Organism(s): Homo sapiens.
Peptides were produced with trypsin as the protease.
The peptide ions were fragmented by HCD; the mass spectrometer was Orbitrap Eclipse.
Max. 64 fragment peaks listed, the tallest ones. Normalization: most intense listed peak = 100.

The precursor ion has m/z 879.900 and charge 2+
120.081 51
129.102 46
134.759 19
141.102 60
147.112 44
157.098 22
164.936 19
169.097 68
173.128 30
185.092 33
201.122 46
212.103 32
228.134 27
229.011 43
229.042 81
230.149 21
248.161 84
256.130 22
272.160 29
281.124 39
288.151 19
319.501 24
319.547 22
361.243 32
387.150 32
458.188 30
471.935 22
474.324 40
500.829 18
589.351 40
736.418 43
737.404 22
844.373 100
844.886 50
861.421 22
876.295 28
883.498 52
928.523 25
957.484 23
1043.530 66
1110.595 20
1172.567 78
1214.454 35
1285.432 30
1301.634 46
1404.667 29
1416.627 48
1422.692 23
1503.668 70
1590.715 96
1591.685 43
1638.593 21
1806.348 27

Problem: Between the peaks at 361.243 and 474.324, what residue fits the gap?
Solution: Delta = 113.081; match: leucine or isoleucine (L/I) (residue mass 113.084).

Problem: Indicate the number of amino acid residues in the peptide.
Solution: Peptide length = 15 residues.

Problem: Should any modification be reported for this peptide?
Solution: Yes: carbamidomethylation on C8.

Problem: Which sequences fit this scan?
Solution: APSSDEEC(+57.02)FFDLLTK (99%)

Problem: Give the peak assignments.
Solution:
- 120.081: imm. F
- 129.102: y1-H2O
- 141.102: a2
- 147.112: y1
- 157.098: PS-CO internal
- 169.097: b2
- 185.092: PS internal
- 228.134: a3
- 230.149: y2-H2O
- 248.161: y2
- 256.130: b3
- 361.243: y3
- 387.150: PSSD internal
- 458.188: b5
- 474.324: y4
- 589.351: y5
- 736.418: y6
- 844.373: y14++
- 876.295: b8
- 883.498: y7
- 1043.530: y8
- 1172.567: y9
- 1416.627: y11
- 1503.668: y12
- 1590.715: y13